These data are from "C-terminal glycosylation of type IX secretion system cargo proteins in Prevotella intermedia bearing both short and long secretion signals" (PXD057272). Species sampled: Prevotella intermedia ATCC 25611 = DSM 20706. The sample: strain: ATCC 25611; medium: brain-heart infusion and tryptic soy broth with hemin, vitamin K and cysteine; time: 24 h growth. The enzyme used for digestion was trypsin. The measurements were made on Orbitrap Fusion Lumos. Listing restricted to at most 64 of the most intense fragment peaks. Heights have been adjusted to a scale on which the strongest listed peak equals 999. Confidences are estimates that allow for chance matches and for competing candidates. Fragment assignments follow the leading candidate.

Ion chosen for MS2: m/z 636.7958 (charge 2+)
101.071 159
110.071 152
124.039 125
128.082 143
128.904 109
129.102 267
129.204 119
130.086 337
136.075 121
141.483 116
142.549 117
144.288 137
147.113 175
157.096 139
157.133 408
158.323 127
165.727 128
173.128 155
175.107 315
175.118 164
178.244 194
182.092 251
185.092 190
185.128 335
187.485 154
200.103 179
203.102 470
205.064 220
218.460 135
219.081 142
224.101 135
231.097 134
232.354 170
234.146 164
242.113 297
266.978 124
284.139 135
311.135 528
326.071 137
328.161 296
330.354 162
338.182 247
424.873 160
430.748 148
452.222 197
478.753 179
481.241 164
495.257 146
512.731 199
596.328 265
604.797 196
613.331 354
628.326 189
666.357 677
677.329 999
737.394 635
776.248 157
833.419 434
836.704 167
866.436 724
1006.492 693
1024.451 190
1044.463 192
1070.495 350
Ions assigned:
- 175.12: y1 +R
- 338.18: y2 +Y
- 452.22: y3 +N
- 666.36: y5 +TL
- 737.39: y6 +A
- 866.44: y7 +E
- 1070.50: y9 +GM[Oxidation]
- 203.10: b2 +TT
- 1006.49: y9-CH4SO
- 185.09: b2-H2O
- 242.11: b3-H2O
- 175.11: a2
- 604.80: parent-CH4SO++
- 136.08: Imm-Y
Call: TTGM[Oxidation]EATLNYR
How sure: very strong
Lower-ranked matches: nothing close
Mods: oxidation on M4 | Chemical formula: C52H85N15O20S | Matched intensity: 34% | Bond coverage: 7 of 10 | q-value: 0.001 | Measured neutral mass: 1271.577 Da